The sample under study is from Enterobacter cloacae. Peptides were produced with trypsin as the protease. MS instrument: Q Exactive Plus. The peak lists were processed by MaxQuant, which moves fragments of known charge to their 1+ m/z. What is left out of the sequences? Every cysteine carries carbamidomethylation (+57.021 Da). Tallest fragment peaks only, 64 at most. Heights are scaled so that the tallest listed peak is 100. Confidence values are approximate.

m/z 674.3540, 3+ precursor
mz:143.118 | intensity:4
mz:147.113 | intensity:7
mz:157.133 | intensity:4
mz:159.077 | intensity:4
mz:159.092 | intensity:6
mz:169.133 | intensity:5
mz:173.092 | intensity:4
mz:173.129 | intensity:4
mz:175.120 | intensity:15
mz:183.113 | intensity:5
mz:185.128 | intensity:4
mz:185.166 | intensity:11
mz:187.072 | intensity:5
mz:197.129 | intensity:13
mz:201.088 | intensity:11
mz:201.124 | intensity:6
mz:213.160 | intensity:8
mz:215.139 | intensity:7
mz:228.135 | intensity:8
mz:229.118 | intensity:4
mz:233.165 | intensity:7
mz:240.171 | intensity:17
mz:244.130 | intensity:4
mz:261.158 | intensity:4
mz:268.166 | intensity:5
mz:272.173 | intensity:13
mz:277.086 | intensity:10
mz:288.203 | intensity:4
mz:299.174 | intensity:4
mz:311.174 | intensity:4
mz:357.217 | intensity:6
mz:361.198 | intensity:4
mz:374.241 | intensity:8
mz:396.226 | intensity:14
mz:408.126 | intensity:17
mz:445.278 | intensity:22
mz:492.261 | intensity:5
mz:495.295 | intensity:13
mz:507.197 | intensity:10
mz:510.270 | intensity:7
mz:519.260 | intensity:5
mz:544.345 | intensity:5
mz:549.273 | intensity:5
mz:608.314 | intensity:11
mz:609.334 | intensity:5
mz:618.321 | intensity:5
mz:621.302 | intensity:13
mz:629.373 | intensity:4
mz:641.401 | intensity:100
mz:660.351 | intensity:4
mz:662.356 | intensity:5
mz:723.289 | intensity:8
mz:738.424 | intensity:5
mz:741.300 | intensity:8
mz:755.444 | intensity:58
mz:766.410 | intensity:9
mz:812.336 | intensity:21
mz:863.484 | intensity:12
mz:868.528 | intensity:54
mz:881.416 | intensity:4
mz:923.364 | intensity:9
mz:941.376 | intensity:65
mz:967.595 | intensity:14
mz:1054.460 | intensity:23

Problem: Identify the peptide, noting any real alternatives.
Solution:
  M(ox)EMVSFAELVLNPVAQVK (95%)

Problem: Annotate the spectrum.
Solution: 147.113 y1; 169.133 internal-PV-CO; 173.092 internal-AE-CO; 185.166 internal-LV-CO; 197.129 internal-PV; 201.088 internal-AE; 213.160 internal-LV; 228.135 internal-LN; 268.166 internal-PVA; 277.086 b2; 299.174 internal-VAQ; 311.174 internal-NPV; 357.217 y3-NH3; 374.241 y3; 396.226 internal-PVAQ; 408.126 b3; 445.278 y4; 495.295 internal-PVAQV; 507.197 b4; 544.345 y5; 641.401 y6; 723.289 b6-H2O; 741.300 b6; 755.444 y7; 812.336 b7; 868.528 y8; 923.364 b8-H2O; 941.376 b8; 967.595 y9; 1054.460 b9

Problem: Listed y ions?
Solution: y1, y3, y4, y5, y6, y7, y8 and y9.

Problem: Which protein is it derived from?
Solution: Cytochrome bd-I ubiquinol oxidase subunit CydA (DN595_08090, A0AB37VKG4), residues 166 to 183 (shared; other genes: 6).